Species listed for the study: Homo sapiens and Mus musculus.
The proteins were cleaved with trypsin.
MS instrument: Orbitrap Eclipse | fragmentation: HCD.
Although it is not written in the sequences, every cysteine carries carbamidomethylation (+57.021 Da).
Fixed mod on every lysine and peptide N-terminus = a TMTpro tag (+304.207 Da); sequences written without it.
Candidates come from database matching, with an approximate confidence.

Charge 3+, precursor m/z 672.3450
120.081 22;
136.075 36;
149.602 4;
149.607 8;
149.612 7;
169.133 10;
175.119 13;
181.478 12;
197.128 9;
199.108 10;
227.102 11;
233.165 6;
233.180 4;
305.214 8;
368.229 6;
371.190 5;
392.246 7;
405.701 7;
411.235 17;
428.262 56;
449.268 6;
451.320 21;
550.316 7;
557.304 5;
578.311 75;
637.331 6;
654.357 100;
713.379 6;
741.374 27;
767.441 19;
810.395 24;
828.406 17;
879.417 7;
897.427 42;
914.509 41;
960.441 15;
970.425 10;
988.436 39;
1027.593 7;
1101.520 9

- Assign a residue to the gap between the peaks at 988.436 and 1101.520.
  A residue mass of 113.084, that of leucine or isoleucine (L/I), matches the observed gap of 113.084.

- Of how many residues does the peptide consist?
  The peptide has 15 residues.

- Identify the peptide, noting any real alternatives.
  1. SGEYSCIFLPEPVGR (99%)

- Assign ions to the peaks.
  y6 at 654.357, b3 at 578.311, y4 at 428.262, y8 at 914.509, b6 at 988.436, immonium Y at 136.075, b4 at 741.374, b5-H2O at 810.395, immonium F at 120.081, y7 at 767.441, y4-NH3 at 411.235, b5 at 828.406, a6 at 960.441, y1 at 175.119, int(PE) at 227.102, int(PV-CO) at 169.133, b6-H2O at 970.425, int(PE-CO) at 199.108, b7 at 1101.520, int(PV) at 197.128, whole tag at 305.214, b1 at 392.246, a3 at 550.316, y9 at 1027.593, b2 at 449.268, a4 at 713.379, y6-NH3 at 637.331, y5 at 557.304

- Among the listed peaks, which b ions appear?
  b1, b2, b3, b4, b5, b6 and b7.

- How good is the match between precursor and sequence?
  Compared with the calculated m/z (672.3458), the error amounts to -1.1 ppm.

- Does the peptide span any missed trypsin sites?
  Missed cleavages: none.